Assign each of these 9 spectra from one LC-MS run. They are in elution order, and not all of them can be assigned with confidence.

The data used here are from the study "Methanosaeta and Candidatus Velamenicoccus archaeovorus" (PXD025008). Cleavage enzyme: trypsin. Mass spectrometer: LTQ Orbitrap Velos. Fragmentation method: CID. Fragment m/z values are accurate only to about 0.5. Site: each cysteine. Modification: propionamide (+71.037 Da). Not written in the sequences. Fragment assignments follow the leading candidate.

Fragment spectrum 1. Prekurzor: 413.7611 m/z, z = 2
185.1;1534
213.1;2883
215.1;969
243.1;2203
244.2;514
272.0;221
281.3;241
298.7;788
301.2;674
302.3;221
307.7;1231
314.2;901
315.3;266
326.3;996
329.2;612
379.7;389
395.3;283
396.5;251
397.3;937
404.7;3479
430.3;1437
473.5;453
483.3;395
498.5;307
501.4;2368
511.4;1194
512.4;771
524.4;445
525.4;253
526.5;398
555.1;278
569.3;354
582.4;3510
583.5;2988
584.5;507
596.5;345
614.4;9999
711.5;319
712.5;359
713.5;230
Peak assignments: 329.2 = y3 +PGR | 430.3 = y4 +T | 501.4 = y5 +A | 614.4 = y6 +I | 307.7 = y6(2+) | 213.1 = b2 +IV | 326.3 = b3 +I | 397.3 = b4 +A | 498.5 = b5 +T | 215.1 = y2-17 | 483.3 = y5-18 | 596.5 = y6-18 | 185.1 = a2 | 404.7 = p-18(2+)
Best hit: IVIATPGR
Conf.: very high
Next best: none

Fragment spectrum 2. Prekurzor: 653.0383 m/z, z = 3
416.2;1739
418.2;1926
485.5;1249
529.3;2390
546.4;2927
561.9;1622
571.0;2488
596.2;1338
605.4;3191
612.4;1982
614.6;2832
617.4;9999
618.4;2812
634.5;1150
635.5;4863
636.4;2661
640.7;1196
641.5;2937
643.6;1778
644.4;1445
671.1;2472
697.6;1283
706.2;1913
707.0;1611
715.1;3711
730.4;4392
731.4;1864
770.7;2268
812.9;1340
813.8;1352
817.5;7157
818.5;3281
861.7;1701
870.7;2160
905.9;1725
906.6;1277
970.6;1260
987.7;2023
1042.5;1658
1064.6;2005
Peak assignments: 418.2 = y4 | 546.4 = y5 +Q | 617.4 = y6 +A | 730.4 = y7 +I | 817.5 = y8 +S | 987.7 = y10 +GL | 715.1 = y15(2+) | 529.3 = b5 | 970.6 = b10 | 671.1 = b14(2+) | 770.7 = b16(2+) +AQ | 813.8 = b17(2+) +S | 870.7 = b18(2+) +I | 905.9 = b19(2+) +A | 561.9 = b12-18(2+) | 605.4 = b13-18(2+) | 697.6 = b15-18(2+) | 861.7 = b18-18(2+) | 618.4 = y6 iso1 | 731.4 = y7 iso1 | 818.5 = y8 iso1
Best hit: IKDTAPSSGLGLSIAQSIAK
Conf.: very high
Next best: none

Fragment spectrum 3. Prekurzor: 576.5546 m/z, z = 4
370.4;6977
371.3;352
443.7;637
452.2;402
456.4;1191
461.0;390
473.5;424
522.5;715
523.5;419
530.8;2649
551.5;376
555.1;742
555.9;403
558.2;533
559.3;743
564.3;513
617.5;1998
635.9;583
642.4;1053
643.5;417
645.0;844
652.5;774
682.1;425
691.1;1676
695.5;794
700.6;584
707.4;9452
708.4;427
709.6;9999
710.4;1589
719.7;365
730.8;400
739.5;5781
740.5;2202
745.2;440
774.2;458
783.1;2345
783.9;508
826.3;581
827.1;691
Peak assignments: 456.4 = y4 | 642.4 = y5 +W | 739.5 = y6 +P | 370.4 = y6(2+) | 707.4 = y18(3+) | 652.5 = b7 | 645.0 = b12(2+) | 709.6 = b13(2+) +E | 783.1 = b14(2+) +F | 643.5 = y5 iso1 | 740.5 = y6 iso1
Best hit: IAPVAAEYDKTEEFPWPIVK
Conf.: very high
Next best: none

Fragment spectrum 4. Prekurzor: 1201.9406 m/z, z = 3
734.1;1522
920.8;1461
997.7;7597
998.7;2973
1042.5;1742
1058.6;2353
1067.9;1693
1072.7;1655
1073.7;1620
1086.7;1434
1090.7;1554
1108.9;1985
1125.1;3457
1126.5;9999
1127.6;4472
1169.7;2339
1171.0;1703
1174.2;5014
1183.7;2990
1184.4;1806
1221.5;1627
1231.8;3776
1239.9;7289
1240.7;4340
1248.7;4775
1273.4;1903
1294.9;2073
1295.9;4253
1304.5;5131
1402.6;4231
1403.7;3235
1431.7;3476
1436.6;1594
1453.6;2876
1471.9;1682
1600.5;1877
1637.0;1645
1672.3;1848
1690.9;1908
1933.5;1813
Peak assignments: 997.7 = y9 | 1126.5 = y10 +E | 1248.7 = y22(2+) | 1108.9 = b11 | 1471.9 = b14 +M[Oxidation]TD | 1304.5 = b24(2+) | 1402.6 = b26(2+) +PV | 1090.7 = b11-18 | 1174.2 = b22-18(2+) | 1239.9 = y11 or b23(2+) | 998.7 = y9 iso1 | 1127.6 = y10 iso1
Best hit: VVLVNSNPATIM[Oxidation]TDPQFADATYIEPVTPEVVEK
Conf.: low
Next best: none

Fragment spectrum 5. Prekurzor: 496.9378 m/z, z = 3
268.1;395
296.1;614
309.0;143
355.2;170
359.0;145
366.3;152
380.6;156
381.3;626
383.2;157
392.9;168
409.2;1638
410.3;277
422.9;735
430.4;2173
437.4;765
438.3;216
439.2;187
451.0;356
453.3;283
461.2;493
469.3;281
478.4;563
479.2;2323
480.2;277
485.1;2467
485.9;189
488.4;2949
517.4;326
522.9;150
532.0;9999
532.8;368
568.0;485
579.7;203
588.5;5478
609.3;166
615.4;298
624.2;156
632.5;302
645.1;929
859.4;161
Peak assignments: 517.4 = y5 | 568.0 = y10(2+) | 615.4 = b6 | 859.4 = b8 +DE | 430.4 = b8(2+) | 579.7 = b11(2+) +IDA
Best hit: GAIIFIDEIDAVGR
Conf.: high
Next best: none

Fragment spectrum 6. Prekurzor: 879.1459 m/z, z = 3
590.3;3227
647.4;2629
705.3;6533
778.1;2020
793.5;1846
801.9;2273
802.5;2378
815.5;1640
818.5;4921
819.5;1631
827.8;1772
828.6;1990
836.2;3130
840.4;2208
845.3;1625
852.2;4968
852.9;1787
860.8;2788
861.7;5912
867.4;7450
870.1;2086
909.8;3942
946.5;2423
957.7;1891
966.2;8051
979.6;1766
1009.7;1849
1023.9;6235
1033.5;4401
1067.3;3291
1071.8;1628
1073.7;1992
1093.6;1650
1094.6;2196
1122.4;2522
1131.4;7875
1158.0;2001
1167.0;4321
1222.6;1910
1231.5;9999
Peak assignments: 590.3 = y5 | 705.3 = y6 +D | 818.5 = y7 +L | 946.5 = y8 +Q | 1033.5 = y9 +S | 1073.7 = b10 | 801.9 = b15(2+) | 909.8 = b17(2+) +SQ | 966.2 = b18(2+) +L | 1023.9 = b19(2+) +D | 1067.3 = b20(2+) +S | 1131.4 = b21(2+) +Q | 1167.0 = b22(2+) +A | 1231.5 = b23(2+) +E | 793.5 = b15-17(2+) or b15-18(2+) | 819.5 = y7 iso1
Best hit: AILKNPPILILDEATSQLDSQAER
Conf.: high
Next best: none

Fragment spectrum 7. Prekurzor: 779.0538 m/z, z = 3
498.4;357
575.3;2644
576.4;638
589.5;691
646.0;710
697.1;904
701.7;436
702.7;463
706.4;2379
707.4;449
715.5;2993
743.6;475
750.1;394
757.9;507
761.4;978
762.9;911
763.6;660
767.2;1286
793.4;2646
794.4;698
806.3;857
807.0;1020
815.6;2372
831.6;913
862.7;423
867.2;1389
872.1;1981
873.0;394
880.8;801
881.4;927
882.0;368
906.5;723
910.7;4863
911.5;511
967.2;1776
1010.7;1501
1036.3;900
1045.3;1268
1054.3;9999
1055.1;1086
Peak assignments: 575.3 = y5 | 706.4 = y6 +M | 793.4 = y7 +S | 906.5 = y8 +L | 589.5 = y10(2+) +DR | 646.0 = y11(2+) +L | 767.2 = y13(2+) +EL | 831.6 = y14(2+) +E | 867.2 = y15(2+) +A | 910.7 = y16(2+) +S | 967.2 = y17(2+) +L | 1010.7 = y18(2+) +S | 1054.3 = y19(2+) +S | 715.5 = b13(2+) | 815.6 = b15(2+) +LS | 881.4 = b16(2+) +M | 757.9 = y13-18(2+) | 872.1 = b16-18(2+) | 576.4 = y5 iso1 | 707.4 = y6 iso1 | 794.4 = y7 iso1
Best hit: DISSLSAEELLDRLSMPSSER
Conf.: very high
Next best: none

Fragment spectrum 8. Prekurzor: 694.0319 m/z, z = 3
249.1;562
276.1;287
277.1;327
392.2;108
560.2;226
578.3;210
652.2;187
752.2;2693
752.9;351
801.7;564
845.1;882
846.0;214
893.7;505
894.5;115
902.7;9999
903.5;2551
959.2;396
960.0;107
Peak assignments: 276.1 = y2 +TR | 752.2 = y13(2+) | 801.7 = y14(2+) +V | 845.1 = y15(2+) +S | 902.7 = y16(2+) +D | 959.2 = y17(2+) +I | 277.1 = b2 +YI | 392.2 = b3 +D | 578.3 = b5 +SV | 560.2 = b5-18 | 249.1 = a2
Best hit: YIDSVISEILEGKEIDTR
Conf.: high
Next best: none

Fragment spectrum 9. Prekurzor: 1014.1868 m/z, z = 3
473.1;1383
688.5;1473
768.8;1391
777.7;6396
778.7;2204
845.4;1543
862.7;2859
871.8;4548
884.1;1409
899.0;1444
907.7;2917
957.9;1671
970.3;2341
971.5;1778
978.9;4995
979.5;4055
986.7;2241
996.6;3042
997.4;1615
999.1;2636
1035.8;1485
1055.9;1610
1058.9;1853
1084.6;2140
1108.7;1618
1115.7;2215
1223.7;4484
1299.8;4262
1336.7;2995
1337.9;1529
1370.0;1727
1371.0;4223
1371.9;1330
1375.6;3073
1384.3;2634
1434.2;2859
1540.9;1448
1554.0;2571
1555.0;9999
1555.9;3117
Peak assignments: 688.5 = y6 | 871.8 = y16(2+) | 978.9 = y18(2+) +SQ | 1035.8 = y19(2+) +I | 1084.6 = b10 | 1299.8 = b12 +SQ | 1055.9 = b20(2+) | 1384.3 = b26(2+) | 1434.2 = b27(2+) +V | 862.7 = y16-18(2+) | 1375.6 = b26-18(2+)
Best hit: IGVNLDDMLISQPDTGEQALEIAETLVR
Conf.: low
Next best: none